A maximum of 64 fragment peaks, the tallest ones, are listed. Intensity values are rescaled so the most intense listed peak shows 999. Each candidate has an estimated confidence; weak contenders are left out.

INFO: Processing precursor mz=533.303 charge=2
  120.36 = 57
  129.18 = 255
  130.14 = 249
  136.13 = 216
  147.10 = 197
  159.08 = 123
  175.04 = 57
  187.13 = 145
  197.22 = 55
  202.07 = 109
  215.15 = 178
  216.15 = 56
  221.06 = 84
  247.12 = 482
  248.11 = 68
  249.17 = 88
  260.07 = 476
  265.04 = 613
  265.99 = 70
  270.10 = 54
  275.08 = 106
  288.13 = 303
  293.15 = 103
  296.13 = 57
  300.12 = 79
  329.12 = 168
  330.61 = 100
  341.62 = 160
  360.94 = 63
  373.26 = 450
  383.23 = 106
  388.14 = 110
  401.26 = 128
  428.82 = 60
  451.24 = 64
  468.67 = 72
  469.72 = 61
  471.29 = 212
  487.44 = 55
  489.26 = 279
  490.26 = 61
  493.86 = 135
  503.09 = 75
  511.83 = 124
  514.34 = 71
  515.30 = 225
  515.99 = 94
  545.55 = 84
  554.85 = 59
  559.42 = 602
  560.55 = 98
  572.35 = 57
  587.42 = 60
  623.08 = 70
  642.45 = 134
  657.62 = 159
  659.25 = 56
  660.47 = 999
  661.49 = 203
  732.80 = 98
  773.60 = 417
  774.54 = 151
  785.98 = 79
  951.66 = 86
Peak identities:
- 147.10: y(1) +K
- 260.07: y(2) +L
- 373.26: y(3) +L
- 559.42: y(4) +W
- 660.47: y(5) +T
- 773.60: y(6) +I
- 293.15: b(2) +EY
- 129.18: y(1)-H2O
- 642.45: y(5)-H2O
- 275.08: b(2)-H2O
- 388.14: b(3)-H2O
- 489.26: b(4)-H2O
- 265.04: a(2)
- 136.13: imm(Y)
- 159.08: imm(W)
- 560.55: y(4) M+1
- 661.49: y(5) M+1
- 774.54: y(6) M+1
Peptide: EYITWLLK
Probability: 99%
Theoretical neutral mass: 1064.5906 Da
Intensity explained: 52%
Bond coverage: 6 of 7
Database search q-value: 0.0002
Source protein: L,D-transpeptidase family protein (KEC54_08040, A0A1P8QIM4)
Location: 340-347
Organism: Methylorubrum extorquens
Precursor neutral mass: 1064.591 Da
Order not fixed by the main ion series: E1-Y2

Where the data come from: The sample material stems from Methylorubrum extorquens PA1. Experimental condition: strain: PA1; material: bacterial cells; setting: in planta (Arabidopsis thaliana phyllosphere). Cleaved with trypsin. Recorded with HCD fragmentation (instrument: Orbitrap Fusion). Fragment m/z values are accurate only to about 0.5.